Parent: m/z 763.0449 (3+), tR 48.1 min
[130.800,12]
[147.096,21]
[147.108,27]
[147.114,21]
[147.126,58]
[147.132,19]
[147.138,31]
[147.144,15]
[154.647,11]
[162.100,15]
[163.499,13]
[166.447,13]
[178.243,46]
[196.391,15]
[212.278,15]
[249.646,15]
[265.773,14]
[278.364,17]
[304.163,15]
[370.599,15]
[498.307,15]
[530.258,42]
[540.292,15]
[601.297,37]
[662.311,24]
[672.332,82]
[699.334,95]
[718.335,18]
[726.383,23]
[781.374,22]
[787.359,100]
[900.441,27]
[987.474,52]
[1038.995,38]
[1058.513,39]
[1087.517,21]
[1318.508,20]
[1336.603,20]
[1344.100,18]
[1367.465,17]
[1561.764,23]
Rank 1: LPSSVNQPKDYASIDAAPEER, 99%
PTMs: none; Formula: C98H155N27O36; Monoisotopic mass: 2286.1128 Da; Intensity explained: 49%; Organism: Streptococcus pneumoniae; Observed mass: 2286.113 Da
Fragment assignments: {"y2": 304.163, "y4": 530.258, "y5": 601.297, "internal PKDYAS": 662.311, "y6": 672.332, "b7": 726.383, "y14^2+": 781.374, "y7": 787.359, "y8": 900.441, "y9": 987.474, "y19^2+": 1038.995, "y10": 1058.513, "y20^2+": 1087.517, "y12": 1336.603, "y14": 1561.764}

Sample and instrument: The sample is from Streptococcus pneumoniae. Sample conditions: strain: CCUG 17113; material: intact cells (surface-shaved peptides); medium: Columbia agar with 5% horse blood; time: 18 h (stationary phase); extract: trypsin surface shaving; method: Orbitrap Fusion Lumos, DDA. Proteolysis was carried out with trypsin.